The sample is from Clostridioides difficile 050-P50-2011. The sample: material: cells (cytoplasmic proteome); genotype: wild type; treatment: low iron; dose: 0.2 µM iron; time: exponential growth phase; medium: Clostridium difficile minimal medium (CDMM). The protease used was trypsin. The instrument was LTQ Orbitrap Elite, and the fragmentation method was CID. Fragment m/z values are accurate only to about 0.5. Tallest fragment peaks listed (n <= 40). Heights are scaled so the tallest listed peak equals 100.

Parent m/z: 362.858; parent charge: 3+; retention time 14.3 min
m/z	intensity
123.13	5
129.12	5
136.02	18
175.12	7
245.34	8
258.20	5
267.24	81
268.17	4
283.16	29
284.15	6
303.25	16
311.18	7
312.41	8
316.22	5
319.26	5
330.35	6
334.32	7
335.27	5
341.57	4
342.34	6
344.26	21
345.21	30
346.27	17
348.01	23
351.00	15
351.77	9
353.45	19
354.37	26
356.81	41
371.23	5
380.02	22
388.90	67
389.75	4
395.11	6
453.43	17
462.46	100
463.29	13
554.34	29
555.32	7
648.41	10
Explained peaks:
ion	m/z
y1 +R	175.12
y2 +K	303.25
y4(2+) +TE	267.24
y5 +D	648.41
y6(2+) +K	388.90
y7(2+) +F	462.46
b2 +YF	311.18
b4 +KD	554.34
y7-H2O(2+)	453.43
a2	283.16
prec-H2O(3+)	356.81
Y immonium	136.02
b4+i	555.32
Likeliest peptide: YFKDTEKR (prob. 99%)
Formula: C49H75N13O15
Theoretical neutral mass: 1085.5506 Da
Explained intensity: 60%
Backbone bonds with an ion: 6 of 7
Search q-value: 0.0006
Neutral mass: 1085.552 Da